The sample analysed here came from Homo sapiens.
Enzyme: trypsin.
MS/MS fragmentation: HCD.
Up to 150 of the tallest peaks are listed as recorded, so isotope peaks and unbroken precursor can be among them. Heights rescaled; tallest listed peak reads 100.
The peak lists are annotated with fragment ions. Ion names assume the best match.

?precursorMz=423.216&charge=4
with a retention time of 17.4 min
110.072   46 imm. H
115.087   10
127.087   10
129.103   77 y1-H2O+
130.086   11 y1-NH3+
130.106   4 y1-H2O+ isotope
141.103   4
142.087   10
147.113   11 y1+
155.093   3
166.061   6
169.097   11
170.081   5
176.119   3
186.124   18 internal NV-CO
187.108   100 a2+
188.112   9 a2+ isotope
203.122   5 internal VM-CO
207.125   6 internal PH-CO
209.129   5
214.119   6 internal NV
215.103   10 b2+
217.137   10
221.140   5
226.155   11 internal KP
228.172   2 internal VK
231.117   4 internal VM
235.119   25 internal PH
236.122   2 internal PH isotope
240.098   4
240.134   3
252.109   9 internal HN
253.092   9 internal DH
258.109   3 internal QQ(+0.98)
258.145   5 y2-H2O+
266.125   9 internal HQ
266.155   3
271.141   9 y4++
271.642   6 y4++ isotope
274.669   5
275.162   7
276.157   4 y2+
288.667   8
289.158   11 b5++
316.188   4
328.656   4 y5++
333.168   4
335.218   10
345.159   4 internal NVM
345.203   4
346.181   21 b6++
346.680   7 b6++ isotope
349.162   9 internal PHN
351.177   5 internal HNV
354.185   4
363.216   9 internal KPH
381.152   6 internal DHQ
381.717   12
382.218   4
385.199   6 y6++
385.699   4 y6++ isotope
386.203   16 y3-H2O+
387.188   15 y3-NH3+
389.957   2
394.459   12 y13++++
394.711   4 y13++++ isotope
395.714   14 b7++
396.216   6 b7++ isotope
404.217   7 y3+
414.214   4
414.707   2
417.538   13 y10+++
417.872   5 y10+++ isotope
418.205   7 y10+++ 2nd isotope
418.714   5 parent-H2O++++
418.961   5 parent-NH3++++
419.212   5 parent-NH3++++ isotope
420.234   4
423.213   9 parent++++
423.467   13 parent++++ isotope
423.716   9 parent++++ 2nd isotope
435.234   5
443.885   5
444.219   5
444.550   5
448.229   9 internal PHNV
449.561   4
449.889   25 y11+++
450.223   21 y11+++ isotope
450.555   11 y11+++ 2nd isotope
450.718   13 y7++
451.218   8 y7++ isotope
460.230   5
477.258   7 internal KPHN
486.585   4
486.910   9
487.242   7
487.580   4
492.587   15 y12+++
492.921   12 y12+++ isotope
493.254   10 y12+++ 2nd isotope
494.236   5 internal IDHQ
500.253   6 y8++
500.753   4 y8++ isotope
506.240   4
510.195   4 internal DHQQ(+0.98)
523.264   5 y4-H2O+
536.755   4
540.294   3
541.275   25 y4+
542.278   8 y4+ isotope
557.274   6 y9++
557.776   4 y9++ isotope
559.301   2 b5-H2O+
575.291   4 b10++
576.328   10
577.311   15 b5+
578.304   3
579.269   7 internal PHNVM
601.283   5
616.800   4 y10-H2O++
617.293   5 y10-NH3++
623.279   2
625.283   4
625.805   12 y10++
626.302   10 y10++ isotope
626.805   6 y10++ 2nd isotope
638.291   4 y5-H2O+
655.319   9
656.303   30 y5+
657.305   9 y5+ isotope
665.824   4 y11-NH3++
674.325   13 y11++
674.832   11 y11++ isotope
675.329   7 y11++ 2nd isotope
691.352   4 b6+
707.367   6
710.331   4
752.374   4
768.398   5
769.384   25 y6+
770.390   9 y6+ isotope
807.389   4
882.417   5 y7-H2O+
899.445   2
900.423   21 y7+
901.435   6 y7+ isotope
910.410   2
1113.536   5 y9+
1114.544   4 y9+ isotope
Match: DVKPHNVMIDHQQ(+0.98)K
ID confidence: 95%
Other contenders: DVKPHNVMIDHQ(+0.98)QK, probability 5%
Positional isomers that this scan does not fully resolve.
Monoisotopic mass: 1688.8304 Da
Backbone bonds with an ion: 13 of 13
Organism: Homo sapiens
Measured neutral mass: 1688.835 Da